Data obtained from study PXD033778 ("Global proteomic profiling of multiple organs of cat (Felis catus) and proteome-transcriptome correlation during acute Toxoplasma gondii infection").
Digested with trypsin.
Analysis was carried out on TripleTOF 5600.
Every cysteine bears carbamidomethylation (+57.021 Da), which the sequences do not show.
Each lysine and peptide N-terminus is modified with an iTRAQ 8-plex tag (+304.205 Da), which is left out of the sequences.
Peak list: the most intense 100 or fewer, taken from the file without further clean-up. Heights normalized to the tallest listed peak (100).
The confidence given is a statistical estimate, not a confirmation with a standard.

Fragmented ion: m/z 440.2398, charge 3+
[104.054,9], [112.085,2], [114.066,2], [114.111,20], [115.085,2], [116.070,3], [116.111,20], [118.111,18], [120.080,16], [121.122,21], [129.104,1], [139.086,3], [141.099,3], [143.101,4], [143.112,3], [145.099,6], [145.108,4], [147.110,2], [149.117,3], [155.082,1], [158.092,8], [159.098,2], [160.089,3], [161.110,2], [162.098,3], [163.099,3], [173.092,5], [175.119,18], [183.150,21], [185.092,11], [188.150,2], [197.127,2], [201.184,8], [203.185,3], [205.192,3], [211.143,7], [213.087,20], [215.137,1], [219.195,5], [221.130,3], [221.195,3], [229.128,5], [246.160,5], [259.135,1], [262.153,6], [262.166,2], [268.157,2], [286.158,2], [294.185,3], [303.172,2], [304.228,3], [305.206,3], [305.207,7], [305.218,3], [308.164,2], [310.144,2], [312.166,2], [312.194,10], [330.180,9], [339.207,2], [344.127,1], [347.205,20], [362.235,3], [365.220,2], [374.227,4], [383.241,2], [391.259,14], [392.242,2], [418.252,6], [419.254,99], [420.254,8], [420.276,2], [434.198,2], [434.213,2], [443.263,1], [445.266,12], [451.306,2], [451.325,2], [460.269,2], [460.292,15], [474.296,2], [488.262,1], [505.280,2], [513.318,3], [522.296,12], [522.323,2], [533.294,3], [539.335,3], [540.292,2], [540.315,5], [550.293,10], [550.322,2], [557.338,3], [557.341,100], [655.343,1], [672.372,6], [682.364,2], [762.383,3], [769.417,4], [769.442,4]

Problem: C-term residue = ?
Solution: Arginine, written R.

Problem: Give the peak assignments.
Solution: 175.119 [y_1+ +R]; 246.160 [y_2+ +A]; 347.205 [y_3+ +T]; 460.292 [y_4+ +I]; 557.341 [y_5+ +P]; 672.372 [y_6+ +D]; 769.417 [y_7+ +P]; 419.254 [b_1+ +N]; 550.293 [b_2+ +M]; 762.383 [b_4+ +PD]; 158.092 [y_1-NH3+]; 229.128 [y_2-NH3+]; 330.180 [y_3-NH3+]; 443.263 [y_4-NH3+]; 539.335 [y_5-H2O+]; 540.315 [y_5-NH3+]; 655.343 [y_6-NH3+]; 391.259 [a_1+]; 522.296 [a_2+]; 145.099 [internal TA-CO]; 155.082 [internal TA-H2O]; 173.092 [internal TA]; 183.150 [internal PI-CO]; 185.092 [internal PD-CO]; 211.143 [internal PI]; 213.087 [internal PD]; 294.185 [internal PIT-H2O]; 312.194 [internal PIT]; 344.127 [internal MPD]; 104.054 [imm M]; 114.111 [reporter ion]; 116.111 [reporter ion]; 118.111 [reporter ion]; 121.122 [reporter ion]; 159.098 [y_1-NH3+ iso1]; 420.254 [b_1+ iso1]

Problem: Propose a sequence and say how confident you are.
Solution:
#1 NMPDPITAR, probability 0.99

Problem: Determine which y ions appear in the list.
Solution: y1, y2, y3, y4, y5, y6 and y7.